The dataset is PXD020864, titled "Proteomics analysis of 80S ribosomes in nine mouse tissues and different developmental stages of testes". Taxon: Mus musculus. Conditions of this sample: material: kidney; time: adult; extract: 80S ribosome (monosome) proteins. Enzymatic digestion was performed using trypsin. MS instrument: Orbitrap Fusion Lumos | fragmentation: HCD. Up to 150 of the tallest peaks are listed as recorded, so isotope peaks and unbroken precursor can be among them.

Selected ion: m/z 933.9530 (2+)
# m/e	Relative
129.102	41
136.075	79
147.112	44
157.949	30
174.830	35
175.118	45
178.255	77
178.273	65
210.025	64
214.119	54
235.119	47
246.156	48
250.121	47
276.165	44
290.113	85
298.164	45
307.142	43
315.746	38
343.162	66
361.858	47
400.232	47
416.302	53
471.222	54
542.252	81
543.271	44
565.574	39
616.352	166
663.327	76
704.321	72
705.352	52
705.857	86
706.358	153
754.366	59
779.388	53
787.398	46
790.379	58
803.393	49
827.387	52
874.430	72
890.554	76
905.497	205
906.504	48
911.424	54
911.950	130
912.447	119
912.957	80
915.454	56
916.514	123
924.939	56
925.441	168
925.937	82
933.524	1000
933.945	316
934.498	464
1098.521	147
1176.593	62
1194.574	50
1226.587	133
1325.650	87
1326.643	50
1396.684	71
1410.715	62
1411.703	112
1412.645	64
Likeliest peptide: (carb)-GIEQAVQSHAVAEEEAR, 80%
Precursor neutral mass: 1865.891 Da
Marked peaks: 175.118 y1, 214.119 b2, 246.156 y2, 343.162 b3, 471.222 b4, 542.252 b5, 663.327 y12 2+, 704.321 y6, 754.366 y14-NH3 2+, 803.393 y7, 827.387 y15 2+, 874.430 y8, 924.939 precursor-H2O 2+, 925.441 precursor-NH3 2+, 925.937 precursor-NH3 2+ M+1, 1098.521 y10, 1226.587 y11, 1325.650 y12, 1326.643 y12 M+1, 1396.684 y13